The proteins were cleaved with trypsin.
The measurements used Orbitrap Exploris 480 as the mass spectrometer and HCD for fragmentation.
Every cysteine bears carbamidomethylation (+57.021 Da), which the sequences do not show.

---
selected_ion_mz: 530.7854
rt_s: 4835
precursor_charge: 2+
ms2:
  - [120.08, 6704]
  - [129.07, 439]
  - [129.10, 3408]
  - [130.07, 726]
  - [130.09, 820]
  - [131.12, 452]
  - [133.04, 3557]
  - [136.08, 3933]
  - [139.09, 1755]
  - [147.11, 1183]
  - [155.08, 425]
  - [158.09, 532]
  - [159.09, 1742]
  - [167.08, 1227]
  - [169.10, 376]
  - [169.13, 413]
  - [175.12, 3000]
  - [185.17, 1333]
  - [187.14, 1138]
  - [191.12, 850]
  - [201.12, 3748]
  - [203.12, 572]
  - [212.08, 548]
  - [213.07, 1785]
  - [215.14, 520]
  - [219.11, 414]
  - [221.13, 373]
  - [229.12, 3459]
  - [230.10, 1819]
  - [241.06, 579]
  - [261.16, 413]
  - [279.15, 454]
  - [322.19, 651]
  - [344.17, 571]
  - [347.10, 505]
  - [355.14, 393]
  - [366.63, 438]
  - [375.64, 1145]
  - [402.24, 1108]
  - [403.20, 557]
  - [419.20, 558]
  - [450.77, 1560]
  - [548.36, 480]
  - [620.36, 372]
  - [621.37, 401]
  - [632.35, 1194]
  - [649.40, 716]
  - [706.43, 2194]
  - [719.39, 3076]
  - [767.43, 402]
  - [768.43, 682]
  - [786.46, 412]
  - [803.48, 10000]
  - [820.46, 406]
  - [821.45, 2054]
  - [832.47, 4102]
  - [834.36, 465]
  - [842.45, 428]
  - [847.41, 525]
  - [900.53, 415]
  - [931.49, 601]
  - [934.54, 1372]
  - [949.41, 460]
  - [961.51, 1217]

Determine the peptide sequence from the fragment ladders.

Precursor neutral mass is 1059.556 Da (m/z 530.7854, charge state 2+).

y series read C-terminus first; origin at water plus a proton (19.018):
y1 175.12: +156.10 = R
y? 548.36: +373.24 = a gap, not read here
y? 649.40: +101.04 = T
y? 706.43: +57.03 = G
y? 803.48: +97.05 = P
y? 900.53: +97.05 = P
Last y ion to whole peptide (MH+): 160.03 = C(+57.02)

These singly charged ions give only part of the sequence: CPPGT<gap 373.24>R.

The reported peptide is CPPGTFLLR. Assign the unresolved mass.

FLL weighs 373.237, for the gap of 373.24.
Total: 1059.554 Da calculated, 1059.556 Da from the precursor.

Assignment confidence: 0.99
Fragment annotation:
ion	m/z
Imm-F	120.08
a1	133.04
y1-17	158.09
y1	175.12
a2	230.10
b3	355.14
y7^2+	402.24
y8^2+	450.77
y4	548.36
y5	649.40
y6	706.43
y7	803.48
y8	900.53